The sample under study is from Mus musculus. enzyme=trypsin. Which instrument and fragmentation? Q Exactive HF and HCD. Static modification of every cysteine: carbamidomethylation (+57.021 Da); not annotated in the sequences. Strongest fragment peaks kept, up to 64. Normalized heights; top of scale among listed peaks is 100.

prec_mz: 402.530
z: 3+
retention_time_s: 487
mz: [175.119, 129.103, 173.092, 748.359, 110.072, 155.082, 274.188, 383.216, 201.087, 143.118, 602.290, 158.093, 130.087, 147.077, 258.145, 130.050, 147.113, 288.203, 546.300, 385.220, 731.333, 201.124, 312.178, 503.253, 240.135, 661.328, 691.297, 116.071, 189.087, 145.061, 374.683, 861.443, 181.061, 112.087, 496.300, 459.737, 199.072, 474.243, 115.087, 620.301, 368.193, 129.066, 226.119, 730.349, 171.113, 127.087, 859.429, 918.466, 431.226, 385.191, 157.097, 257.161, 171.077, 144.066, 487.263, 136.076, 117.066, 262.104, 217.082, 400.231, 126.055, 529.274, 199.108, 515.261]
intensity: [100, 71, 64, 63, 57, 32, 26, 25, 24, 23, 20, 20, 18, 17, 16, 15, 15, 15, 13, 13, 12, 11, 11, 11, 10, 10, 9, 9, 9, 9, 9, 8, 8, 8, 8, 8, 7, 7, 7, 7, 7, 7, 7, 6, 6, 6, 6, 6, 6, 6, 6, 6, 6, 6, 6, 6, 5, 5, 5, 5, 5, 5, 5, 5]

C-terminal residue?
Glutamine (Q)

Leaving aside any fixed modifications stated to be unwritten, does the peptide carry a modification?
No, none.

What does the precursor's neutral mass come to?
Applying (m/z − 1.00728) × 3 yields 1204.568 Da.

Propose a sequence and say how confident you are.
- AESGLSDRKDQ: 0.99

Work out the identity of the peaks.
{"112.087": "imm R-NH3", "129.066": "y1-H2O", "130.050": "y1-NH3", "147.077": "y1", "173.092": "a2", "201.087": "b2", "240.135": "int(SGL-H2O)", "258.145": "int(SGL)", "262.104": "y2", "374.683": "y6(2+)", "400.231": "int(DRK)", "431.226": "y7(2+)", "459.737": "y8(2+)", "487.263": "int(SDRK)", "503.253": "y9(2+)", "515.261": "int(DRKD)", "529.274": "y4-NH3", "546.300": "y4", "661.328": "y5", "730.349": "y6-H2O", "731.333": "y6-NH3", "748.359": "y6", "861.443": "y7", "918.466": "y8"}

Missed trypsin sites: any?
Missed cleavage count: 2; located after R8 and K9.